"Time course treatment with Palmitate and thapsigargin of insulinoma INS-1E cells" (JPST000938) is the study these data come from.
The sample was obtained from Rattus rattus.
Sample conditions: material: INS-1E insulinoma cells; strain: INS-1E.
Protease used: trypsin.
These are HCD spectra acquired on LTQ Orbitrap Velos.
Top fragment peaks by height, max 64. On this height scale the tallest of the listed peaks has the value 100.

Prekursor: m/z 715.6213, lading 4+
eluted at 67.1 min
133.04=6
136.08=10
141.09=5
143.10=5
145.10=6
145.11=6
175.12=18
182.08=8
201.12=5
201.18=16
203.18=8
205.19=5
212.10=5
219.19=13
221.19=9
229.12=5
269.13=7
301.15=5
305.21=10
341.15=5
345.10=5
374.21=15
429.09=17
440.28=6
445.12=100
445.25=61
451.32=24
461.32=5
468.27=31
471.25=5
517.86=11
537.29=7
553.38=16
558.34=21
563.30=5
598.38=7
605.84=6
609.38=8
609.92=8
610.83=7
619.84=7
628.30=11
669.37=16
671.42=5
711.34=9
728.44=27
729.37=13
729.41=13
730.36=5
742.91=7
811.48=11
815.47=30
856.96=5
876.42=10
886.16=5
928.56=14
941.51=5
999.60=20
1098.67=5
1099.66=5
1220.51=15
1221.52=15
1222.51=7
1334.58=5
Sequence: (+304.21)-YC(+57.02)TFNDDIQGTAAVALSGLLAAQR [99%]
Mods: an iTRAQ 8-plex tag on the N-terminus and carbamidomethylation on C2; Matched intensity: 47%; Bond coverage: 14 of 23; Source protein: Malic enzyme (Me2, A0A0G2K502); Measured neutral mass: 2858.456 Da; Order not shown by the fragments: T3-F4, N5-D7, I8-A13, A22-Q23
Identified fragments:
133.04	imm C(cam)
136.08	imm Y
175.12	y1
201.12	int. LS
229.12	int. DI
301.15	int. GTAA
305.21	cleaved tag
345.10	int. NDD
374.21	y3
440.28	a1
445.25	y4
468.27	b1
558.34	y5
628.30	b2
671.42	y6
728.44	y7
811.48	y17-H2O^2
815.47	y8
876.42	b4
928.56	y9
999.60	y10
1098.67	y11
1099.66	y11 iso1
1220.51	b7
1221.52	b7 iso1
1222.51	b7 iso2